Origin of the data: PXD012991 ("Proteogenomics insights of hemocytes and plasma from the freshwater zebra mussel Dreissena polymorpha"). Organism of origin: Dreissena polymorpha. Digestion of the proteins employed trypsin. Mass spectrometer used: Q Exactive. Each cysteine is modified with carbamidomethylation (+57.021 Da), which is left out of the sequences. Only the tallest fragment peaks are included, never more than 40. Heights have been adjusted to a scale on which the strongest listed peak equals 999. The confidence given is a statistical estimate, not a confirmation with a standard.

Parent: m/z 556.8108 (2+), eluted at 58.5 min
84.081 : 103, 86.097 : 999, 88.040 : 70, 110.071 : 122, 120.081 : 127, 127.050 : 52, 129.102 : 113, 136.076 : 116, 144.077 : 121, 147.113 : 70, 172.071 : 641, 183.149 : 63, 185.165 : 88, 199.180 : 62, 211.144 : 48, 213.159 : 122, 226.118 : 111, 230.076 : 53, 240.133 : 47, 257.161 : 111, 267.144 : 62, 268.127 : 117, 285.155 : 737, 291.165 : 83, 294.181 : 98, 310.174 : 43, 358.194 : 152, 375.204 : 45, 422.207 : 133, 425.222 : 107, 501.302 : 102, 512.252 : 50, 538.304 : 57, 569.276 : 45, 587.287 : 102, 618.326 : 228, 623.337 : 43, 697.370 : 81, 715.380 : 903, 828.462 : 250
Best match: NGILPPVMSGK
Conf.: 99%
Elemental formula: C49H85N13O14S
Theoretical neutral mass: 1111.6060 Da
Explained intensity: 80%
Protein's organism: Dreissena polymorpha
Peaks accounted for:
84.081  imm(K-NH3)
86.097  imm(L/I)
129.102  y1-H2O
144.077  a2
147.113  y1
172.071  b2
183.149  int(LP-CO)
211.144  int(LP)
257.161  a3
267.144  b3-H2O
268.127  b3-NH3
285.155  b3
291.165  y3
294.181  int(PPV)
358.194  y7++
422.207  y4
425.222  int(PPVM)
512.252  int(PPVMS)
569.276  int(PPVMSG)
618.326  y6
697.370  y7-H2O
715.380  y7
828.462  y8